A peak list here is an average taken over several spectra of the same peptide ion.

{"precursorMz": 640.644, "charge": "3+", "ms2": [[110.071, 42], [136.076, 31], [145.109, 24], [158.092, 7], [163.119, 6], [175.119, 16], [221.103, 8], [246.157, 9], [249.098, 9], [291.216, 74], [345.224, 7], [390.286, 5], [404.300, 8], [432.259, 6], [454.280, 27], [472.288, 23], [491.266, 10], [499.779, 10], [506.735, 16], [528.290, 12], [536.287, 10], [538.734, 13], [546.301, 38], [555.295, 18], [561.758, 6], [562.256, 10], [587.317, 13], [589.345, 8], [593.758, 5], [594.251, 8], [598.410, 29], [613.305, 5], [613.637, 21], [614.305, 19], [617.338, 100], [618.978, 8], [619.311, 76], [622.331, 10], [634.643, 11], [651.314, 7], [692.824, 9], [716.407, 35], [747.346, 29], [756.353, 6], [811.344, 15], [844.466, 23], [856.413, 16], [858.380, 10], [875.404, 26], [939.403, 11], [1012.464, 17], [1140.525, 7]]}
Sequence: [iTRAQ4plex]-TVSNAVQHQC[Carbamidomethyl]DTIM[Oxidation]R (almost certain, 99%)
Molecular formula: C74[13C]3H130N25[15N]O27S2
Theoretical neutral mass: 1918.9111 Da
Share of listed intensity explained: 67%
Order not shown by the fragments: T12-M14
Fragment matches: 617.338 (b5), 619.311 (parent-CH4SO+++), 110.071 (Imm-H), 546.301 (b4), 716.407 (b6), 747.346 (y6-CH4SO), 875.404 (y7-CH4SO), 145.109 (tag ion), 472.288 (y4-CH4SO), 844.466 (b7), 555.295 (b9++), 1012.464 (y8-CH4SO), 175.119 (y1), 506.735 (y8-CH4SO++), 811.344 (y6), 587.317 (y5-CH4SO), 538.734 (y8++), 528.290 (b4-H2O), 634.643 (parent-H2O+++), 939.403 (y7), 536.287 (y4), 491.266 (b8++), 246.157 (b1), 692.824 (b11++), 589.345 (a5), 594.251 (y9-NH3++), 345.224 (b2), 158.092 (y1-NH3), 1140.525 (y9-CH4SO), 651.314 (y5), 432.259 (b3), 593.758 (y9-H2O++)

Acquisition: Derived from Plasmodium falciparum. Fragmented using HCD.